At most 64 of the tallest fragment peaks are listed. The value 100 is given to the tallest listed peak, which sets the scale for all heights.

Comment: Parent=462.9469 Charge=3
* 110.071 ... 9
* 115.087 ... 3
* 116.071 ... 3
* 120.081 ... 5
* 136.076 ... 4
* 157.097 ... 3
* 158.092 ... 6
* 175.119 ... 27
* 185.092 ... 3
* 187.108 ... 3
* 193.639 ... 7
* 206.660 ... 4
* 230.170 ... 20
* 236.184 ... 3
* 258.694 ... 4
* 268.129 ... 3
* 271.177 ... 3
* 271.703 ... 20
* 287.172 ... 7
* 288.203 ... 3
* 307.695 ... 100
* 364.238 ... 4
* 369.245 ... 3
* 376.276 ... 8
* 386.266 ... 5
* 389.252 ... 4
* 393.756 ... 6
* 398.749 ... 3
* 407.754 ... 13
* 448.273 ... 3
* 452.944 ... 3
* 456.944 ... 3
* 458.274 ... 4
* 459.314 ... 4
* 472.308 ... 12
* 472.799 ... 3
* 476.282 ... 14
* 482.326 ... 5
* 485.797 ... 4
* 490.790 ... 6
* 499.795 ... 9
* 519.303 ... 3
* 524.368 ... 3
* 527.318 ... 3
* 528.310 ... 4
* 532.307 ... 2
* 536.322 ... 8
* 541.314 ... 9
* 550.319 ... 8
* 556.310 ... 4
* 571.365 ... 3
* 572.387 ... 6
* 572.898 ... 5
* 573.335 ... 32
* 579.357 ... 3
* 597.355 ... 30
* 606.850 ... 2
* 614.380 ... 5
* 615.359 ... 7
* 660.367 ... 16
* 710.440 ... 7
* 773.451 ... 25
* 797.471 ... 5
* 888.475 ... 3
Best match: [+229.1629]-RIDISPSTLR
Reliability: 99%
Modified residues: a TMT 6/10/11-plex tag on the N-terminus
Calculated monoisotopic mass: 1385.8194 Da
Error: -0.3 ppm
Explained intensity: 71%
Backbone bonds with an ion: 9 of 9
Protein match: Bcl-2-associated transcription factor 1 (BCLAF1, Q9NYF8)
Protein positions: 654-663
Taxon: Homo sapiens
Precursor neutral mass: 1385.819 Da
Fragment matches: int. SP-28 (157.097), y1-17 (158.092), y1 (175.119), int. SP (185.092), b1^2 (193.639), cleaved tag (230.170), y2-17 (271.177), y5^2 (287.172), y2 (288.203), b3^2 (307.695), b4^2 (364.238), y3 (389.252), b5-18^2 (398.749), b5^2 (407.754), prec-18^3 (456.944), y4-18 (458.274), y4 (476.282), b2-17 (482.326), b7-18^2 (490.790), b7^2 (499.795), b8-18^2 (541.314), b8^2 (550.319), y5-17 (556.310), y5 (573.335), b3-17 (597.355), b3 (614.380), y6 (660.367), b4-17 (710.440), y7 (773.451), b5-17 (797.471), y8 (888.475)

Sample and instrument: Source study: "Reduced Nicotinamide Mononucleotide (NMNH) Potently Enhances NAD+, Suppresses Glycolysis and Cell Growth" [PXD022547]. Sample: Homo sapiens. Proteins were cut into peptides with trypsin. Mass spectrometer Orbitrap Fusion Lumos, fragmentation HCD.